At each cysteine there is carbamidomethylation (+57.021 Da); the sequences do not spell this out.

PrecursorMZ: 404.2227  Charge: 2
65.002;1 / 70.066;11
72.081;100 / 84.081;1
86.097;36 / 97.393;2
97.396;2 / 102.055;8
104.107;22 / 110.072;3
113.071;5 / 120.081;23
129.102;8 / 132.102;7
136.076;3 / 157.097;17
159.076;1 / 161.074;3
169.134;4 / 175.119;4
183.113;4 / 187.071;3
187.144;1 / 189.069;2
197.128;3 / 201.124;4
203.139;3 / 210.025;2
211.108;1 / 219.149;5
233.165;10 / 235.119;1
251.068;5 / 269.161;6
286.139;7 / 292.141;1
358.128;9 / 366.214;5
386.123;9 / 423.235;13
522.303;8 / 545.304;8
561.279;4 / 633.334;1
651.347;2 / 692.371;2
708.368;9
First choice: VGEVGPHL
Conf.: 99%
PTMs: none
Chemical formula: C36H58N10O11
Mass error: +2.7 ppm
Intensity explained: 64%
Cleavages seen: 7 of 7
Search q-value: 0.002
Observed mass: 806.431 Da
Peptide ends: one end was not made by the enzyme
Matched peaks:
Imm-P 70.066
Imm-V 72.081
Imm-L/I 86.097
Imm-E 102.055
Imm-H 110.072
a2 129.102
y1 132.102
b2 157.097
GE-CO internal 159.076
GE internal 187.071
PH internal 235.119
y2 269.161
b3 286.139
GPH internal 292.141
y3 366.214
y4 423.235
y5 522.303
y6-H2O 633.334
y6 651.347
y7 708.368

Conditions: Material from Porites lobata was analysed. The protease here was trypsin. Instrument: Q Exactive, HCD.